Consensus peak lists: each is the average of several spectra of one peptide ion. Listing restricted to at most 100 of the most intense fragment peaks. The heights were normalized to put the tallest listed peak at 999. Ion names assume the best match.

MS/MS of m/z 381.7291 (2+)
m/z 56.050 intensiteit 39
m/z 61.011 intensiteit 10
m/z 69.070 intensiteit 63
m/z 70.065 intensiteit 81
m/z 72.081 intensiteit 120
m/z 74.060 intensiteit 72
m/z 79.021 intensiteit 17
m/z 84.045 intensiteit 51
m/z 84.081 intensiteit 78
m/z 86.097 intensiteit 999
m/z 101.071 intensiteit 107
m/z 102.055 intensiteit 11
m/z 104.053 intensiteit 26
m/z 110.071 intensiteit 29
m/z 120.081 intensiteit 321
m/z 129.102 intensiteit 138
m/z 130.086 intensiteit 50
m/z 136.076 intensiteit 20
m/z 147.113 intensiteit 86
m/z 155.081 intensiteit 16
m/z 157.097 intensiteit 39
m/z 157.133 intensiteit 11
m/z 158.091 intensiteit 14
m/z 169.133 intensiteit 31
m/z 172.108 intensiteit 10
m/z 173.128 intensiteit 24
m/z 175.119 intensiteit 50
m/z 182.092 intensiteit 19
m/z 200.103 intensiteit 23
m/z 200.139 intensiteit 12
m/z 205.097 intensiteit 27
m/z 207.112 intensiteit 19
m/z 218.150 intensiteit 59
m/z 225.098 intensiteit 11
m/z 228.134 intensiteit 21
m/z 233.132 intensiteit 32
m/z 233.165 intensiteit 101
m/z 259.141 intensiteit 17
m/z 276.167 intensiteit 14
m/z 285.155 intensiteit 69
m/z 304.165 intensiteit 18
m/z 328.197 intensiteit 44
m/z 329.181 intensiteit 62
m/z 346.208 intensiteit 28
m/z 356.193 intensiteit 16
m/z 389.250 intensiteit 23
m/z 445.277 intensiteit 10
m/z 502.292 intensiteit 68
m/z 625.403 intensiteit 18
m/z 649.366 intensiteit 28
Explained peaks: imm V = 72.08, imm Q-NH3 = 84.05, imm K-NH3 = 84.08, imm L/I = 86.10, imm Q = 101.07, imm F = 120.08, y1-H2O = 129.10, y1-NH3 = 130.09, y1 = 147.11, internal-GV = 157.10, internal-QA-CO = 172.11, internal-QA = 200.10, y2-H2O = 200.14, internal-FG = 205.10, y2 = 218.15, internal-VQ = 228.13, a2 = 233.17, internal-GVQ = 285.16, internal-FGV = 304.17, y3-H2O = 328.20, y3-NH3 = 329.18, y3 = 346.21, internal-GVQA = 356.19, y4 = 445.28, y6 = 649.37
Potential peptides:
1) IFGVQAK (high, 99%)
Modified residues: none; Elemental formula: C36H59N9O9; Intensity explained: 77%; Bonds covered: 5 of 6

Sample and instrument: The sample analysed here came from Escherichia coli. For these spectra the fragmentation method was HCD.